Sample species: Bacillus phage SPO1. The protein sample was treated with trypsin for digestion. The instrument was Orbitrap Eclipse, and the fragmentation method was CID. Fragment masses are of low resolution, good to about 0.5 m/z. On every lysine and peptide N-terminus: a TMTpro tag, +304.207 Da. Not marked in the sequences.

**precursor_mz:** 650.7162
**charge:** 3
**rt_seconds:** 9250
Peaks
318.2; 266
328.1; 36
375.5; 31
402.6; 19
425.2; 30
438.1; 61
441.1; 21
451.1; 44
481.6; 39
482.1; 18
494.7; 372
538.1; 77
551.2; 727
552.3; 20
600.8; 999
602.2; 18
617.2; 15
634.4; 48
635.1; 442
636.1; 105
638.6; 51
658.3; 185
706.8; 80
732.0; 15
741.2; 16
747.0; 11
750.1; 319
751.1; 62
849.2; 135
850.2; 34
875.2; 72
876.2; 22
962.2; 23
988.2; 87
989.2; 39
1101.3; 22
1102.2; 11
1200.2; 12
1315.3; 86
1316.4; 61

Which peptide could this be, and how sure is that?
AEELGAIIVDPSK
Probability correct: 99%

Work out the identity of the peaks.
y3²⁺ at 318.2; y4²⁺ at 375.5; y5²⁺ at 425.2; b6²⁺ at 438.1; y1 at 451.1; y6²⁺ at 481.6; b7²⁺ at 494.7; b8²⁺ at 551.2; b9²⁺ at 600.8; y3 at 635.1; y3 13C at 636.1; b10²⁺ at 658.3; b11²⁺ at 706.8; y4 at 750.1; y4 13C at 751.1; y5 at 849.2; y5 13C at 850.2; b6 at 875.2; b6 13C at 876.2; y6 at 962.2; b7 at 988.2; b7 13C at 989.2; b8 at 1101.3; b8 13C at 1102.2; b10 at 1315.3

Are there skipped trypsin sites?
It has none.

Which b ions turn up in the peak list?
b6, b7, b8, b9, b10 and b11.